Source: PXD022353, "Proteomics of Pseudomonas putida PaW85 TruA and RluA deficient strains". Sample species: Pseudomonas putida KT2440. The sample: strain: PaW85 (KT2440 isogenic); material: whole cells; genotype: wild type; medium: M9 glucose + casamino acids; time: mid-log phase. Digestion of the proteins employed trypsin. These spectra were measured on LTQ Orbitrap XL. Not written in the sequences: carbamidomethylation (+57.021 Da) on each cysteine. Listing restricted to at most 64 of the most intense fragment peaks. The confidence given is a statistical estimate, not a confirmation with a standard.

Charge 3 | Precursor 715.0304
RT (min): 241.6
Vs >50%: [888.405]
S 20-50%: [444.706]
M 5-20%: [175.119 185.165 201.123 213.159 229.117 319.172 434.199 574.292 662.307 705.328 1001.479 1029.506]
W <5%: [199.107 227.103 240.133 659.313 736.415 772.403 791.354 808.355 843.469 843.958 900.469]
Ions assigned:
888.405  y8+
444.706  y8++
1029.506  b10+
319.172  y3+
662.307  y6+
434.199  y4+
185.165  a2+
213.159  b2+
229.117  int. LD
1001.479  y9+
175.119  y1+
201.123  int. LS
199.107  int. PE-CO
772.403  b8+
227.103  int. PE
791.354  y7+
659.313  b7+
900.469  b9+
Sequences that fit:
  VLSACGALQELLPELDDGSR 0.99
Mods: only the fixed ones
Elemental formula: C90H151N25O33S
Monoisotopic mass: 2142.0627 Da
Bond coverage: 12 of 19
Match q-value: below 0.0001
Observed mass: 2142.069 Da
Order taken from the database: V1-L2, S3-A7, L15-D16, G18-S19